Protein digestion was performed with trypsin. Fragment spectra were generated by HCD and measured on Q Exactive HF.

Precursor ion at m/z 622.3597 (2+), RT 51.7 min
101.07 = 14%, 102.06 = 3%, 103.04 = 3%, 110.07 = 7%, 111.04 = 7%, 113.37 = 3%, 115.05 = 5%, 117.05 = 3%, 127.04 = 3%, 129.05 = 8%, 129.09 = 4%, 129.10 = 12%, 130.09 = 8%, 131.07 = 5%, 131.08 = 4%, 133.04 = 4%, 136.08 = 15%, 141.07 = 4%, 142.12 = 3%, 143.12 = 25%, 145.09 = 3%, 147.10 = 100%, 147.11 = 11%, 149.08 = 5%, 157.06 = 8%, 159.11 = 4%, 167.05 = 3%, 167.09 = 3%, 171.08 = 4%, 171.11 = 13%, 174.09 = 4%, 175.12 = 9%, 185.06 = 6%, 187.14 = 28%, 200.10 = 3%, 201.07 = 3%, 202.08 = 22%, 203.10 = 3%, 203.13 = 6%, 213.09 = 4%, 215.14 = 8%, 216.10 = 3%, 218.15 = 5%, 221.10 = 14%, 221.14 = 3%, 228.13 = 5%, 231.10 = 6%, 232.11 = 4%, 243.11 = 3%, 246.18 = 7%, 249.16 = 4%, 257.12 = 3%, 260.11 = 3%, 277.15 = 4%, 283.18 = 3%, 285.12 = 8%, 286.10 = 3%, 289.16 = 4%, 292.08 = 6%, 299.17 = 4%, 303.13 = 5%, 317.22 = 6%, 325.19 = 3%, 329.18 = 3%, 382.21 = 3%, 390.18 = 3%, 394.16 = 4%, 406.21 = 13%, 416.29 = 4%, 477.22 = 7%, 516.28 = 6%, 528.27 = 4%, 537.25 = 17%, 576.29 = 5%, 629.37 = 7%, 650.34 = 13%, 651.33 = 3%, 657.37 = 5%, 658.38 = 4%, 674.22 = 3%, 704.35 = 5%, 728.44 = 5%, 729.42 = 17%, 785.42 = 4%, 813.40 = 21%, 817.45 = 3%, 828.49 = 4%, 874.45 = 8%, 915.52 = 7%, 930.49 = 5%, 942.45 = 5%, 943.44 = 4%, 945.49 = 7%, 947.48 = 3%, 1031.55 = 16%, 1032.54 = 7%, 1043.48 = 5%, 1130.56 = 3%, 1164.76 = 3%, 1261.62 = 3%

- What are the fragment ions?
  * 147.11 = y1
* 218.15 = y2
* 317.22 = y3
* 416.29 = y4
* 658.38 = y6
* 729.42 = y7
* 828.49 = y8
* 915.52 = y9
* 171.11 = b2
* 228.13 = b3
* 329.18 = b4
* 129.10 = y1-H2O
* 130.09 = y1-NH3
* 143.12 = a2
* 101.07 = imm Q

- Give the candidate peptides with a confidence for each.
  GLGTSVANQVVAK (0.90)
Likely co-fragmented peptide: SNTEYIMC(+57.02)VK, charge 2, m/z 622.79; its peaks: b2 202.08, y2 246.18, b3 303.13, y3 406.21, y4 537.25, y5 650.34, y6 813.40, y7 942.45, y8 1043.48